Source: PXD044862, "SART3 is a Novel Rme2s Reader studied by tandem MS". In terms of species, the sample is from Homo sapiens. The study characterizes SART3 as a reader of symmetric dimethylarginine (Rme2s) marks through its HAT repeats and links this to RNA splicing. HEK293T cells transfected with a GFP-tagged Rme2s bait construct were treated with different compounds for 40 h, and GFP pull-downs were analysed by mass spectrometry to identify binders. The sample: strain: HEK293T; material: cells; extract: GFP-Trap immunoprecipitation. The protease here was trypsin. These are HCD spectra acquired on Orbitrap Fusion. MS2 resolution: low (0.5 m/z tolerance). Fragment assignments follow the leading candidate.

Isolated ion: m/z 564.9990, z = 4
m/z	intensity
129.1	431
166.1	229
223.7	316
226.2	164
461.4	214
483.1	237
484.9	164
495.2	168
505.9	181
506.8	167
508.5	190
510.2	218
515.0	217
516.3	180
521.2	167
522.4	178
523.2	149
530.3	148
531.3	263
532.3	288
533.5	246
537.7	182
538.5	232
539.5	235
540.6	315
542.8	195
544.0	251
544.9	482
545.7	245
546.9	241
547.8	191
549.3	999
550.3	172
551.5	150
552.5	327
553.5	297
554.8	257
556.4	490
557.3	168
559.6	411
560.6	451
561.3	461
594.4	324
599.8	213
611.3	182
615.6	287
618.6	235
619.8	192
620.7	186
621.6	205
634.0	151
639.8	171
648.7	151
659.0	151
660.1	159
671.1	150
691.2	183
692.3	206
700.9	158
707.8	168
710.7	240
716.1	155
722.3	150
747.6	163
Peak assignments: 561.3 (y4); 618.6 (y5); 691.2 (y12^2); 226.2 (b2); 552.5 (b6); 483.1 (b12^2)
What it could be:
1. KPDGPGGGPGGSHM(ox)GGNYGDDRR (near certain)
PTMs: oxidation on M14 | Molecular formula: C90H137N33O34S | Monoisotopic mass: 2255.9726 Da | Precursor mass error: -2.5 ppm | Explained intensity: 10% | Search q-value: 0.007 | From protein: RNA-binding protein FUS (FUS, P35637) | Species: Homo sapiens | Neutral mass: 2255.967 Da | Peptide ends: one end was not made by the enzyme | Order not shown by the fragments: K1-P2, D3-G6, G7-G11, H13-Y18, D20-R23